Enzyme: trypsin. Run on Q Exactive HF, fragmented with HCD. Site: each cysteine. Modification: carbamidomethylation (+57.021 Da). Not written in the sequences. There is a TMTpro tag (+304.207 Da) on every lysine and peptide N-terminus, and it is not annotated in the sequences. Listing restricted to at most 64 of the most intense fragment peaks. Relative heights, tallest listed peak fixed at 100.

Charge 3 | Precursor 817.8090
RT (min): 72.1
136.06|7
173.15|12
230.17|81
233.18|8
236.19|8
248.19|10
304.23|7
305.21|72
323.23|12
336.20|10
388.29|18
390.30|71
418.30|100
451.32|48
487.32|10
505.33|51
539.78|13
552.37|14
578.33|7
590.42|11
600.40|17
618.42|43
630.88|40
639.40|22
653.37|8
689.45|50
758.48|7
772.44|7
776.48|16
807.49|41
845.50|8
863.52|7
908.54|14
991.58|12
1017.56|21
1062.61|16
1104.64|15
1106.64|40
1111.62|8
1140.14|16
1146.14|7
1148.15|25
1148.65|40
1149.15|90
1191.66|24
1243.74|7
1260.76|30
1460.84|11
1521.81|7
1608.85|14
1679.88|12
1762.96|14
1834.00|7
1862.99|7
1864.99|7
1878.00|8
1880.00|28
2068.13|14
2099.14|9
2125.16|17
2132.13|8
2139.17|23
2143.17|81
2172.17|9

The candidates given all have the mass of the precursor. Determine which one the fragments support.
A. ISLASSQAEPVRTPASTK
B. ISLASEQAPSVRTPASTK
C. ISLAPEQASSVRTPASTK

Answer: A
Matched fragment ions of the b and y series: 21 for A, 15 for B and 13 for C.

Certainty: secure
Annotation: 305.21 = intact tag, 390.30 = a1, 418.30 = b1, 451.32 = y1, 487.32 = b2-H2O, 505.33 = b2, 552.37 = y2, 590.42 = a3, 600.40 = b3-H2O, 618.42 = b3, 630.88 = y9^2, 639.40 = y3, 689.45 = b4, 758.48 = b5-H2O, 772.44 = b12^2, 776.48 = b5, 807.49 = y5, 845.50 = b6-H2O, 863.52 = b6, 908.54 = y6, 991.58 = b7, 1017.56 = y17^2, 1062.61 = b8, 1191.66 = b9, 1243.74 = y9-NH3, 1260.76 = y9, 1460.84 = y11, 1762.96 = y14, 1834.00 = y15